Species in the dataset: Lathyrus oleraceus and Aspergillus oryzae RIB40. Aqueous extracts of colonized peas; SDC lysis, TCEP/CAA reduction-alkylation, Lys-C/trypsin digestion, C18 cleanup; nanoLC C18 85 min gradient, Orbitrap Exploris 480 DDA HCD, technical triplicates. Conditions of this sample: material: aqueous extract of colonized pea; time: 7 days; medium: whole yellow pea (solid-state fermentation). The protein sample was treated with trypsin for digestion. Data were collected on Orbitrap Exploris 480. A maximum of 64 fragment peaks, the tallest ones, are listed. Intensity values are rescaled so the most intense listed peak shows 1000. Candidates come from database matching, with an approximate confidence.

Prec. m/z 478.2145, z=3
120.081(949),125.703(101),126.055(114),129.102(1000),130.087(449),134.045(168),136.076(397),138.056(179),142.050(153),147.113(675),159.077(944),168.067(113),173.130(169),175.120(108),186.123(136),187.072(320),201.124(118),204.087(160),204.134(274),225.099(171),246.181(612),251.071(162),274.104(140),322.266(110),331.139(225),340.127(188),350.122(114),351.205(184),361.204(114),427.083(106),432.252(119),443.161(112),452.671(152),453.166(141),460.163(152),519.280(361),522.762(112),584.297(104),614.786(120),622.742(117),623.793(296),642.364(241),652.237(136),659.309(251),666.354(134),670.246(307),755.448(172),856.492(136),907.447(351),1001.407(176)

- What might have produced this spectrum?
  {"N(+0.98)ADSHSGPFSADVK": 0.99}

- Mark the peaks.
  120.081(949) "immonium F",125.703(101) "?",126.055(114) "?",129.102(1000) "y1-H2O",130.087(449) "y1-NH3",134.045(168) "?",136.076(397) "?",138.056(179) "?",142.050(153) "?",147.113(675) "y1",159.077(944) "a2",168.067(113) "?",173.130(169) "?",175.120(108) "?",186.123(136) "?",187.072(320) "b2",201.124(118) "?",204.087(160) "?",204.134(274) "?",225.099(171) "int SH",246.181(612) "y2",251.071(162) "?",274.104(140) "a3",322.266(110) "?",331.139(225) "?",340.127(188) "int DSH",350.122(114) "?",351.205(184) "?",361.204(114) "y3",427.083(106) "?",432.252(119) "y4",443.161(112) "?",452.671(152) "?",453.166(141) "?",460.163(152) "?",519.280(361) "y5",522.762(112) "y10²⁺",584.297(104) "?",614.786(120) "y12-H2O²⁺",622.742(117) "?",623.793(296) "y12²⁺",642.364(241) "?",652.237(136) "b7-H2O",659.309(251) "y13²⁺",666.354(134) "y6",670.246(307) "b7",755.448(172) "?",856.492(136) "?",907.447(351) "y9",1001.407(176) "b10"

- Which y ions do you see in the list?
  y1, y2, y3, y4, y5, y6, y9, y10, y12 and y13.

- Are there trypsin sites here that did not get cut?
  No, none.